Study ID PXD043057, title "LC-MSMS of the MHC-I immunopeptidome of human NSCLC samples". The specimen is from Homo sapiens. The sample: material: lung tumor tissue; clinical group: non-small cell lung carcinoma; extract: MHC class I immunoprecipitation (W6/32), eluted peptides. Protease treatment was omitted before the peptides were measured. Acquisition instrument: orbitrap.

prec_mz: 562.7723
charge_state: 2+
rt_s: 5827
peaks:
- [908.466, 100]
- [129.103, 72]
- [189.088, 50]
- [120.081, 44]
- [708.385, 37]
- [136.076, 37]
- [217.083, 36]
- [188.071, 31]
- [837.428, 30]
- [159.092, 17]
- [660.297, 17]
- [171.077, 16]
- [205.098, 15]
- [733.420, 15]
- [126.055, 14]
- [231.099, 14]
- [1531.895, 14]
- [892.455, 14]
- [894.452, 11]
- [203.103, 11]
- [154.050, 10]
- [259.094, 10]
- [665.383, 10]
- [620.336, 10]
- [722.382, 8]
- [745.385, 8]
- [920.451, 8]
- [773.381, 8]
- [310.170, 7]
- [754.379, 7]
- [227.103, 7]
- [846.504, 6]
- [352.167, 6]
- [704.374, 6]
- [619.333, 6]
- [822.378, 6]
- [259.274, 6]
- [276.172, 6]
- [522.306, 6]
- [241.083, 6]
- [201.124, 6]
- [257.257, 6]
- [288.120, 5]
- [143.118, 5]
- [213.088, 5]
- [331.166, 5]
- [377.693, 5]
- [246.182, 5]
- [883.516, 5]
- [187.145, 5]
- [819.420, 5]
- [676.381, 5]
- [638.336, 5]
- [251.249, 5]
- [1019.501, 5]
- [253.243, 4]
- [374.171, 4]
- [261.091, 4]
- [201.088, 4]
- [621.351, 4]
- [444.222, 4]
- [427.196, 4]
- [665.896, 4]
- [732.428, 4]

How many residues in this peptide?
The peptide is 9 residues long.

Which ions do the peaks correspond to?
ion	m/z
y1 +W	205.10
y2 +F	352.17
y4 +RI	621.35
y5 +S	708.39
y6 +E	837.43
y7 +A	908.47
b2 +SE	217.08
b3 +A	288.12
b6 +ESR	660.30
b7 +I	773.38
b8 +F	920.45
y6-18	819.42
y8-18	1019.50
a2	189.09
a7	745.39
a8	892.46
internal EA	201.09
internal AESR	444.22
immonium F	120.08
immonium W	159.09

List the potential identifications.
1. SEAESRIFW (99%)

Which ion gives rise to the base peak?
m/z 908.466 is assigned as y7, that is, the last 7 residues (AESRIFW), charge 1+.

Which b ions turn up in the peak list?
b2, b3, b6, b7 and b8.

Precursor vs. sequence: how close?
The theoretical m/z is 562.7722, which gives an error of +0.2 ppm.

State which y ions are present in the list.
y1, y2, y4, y5, y6 and y7.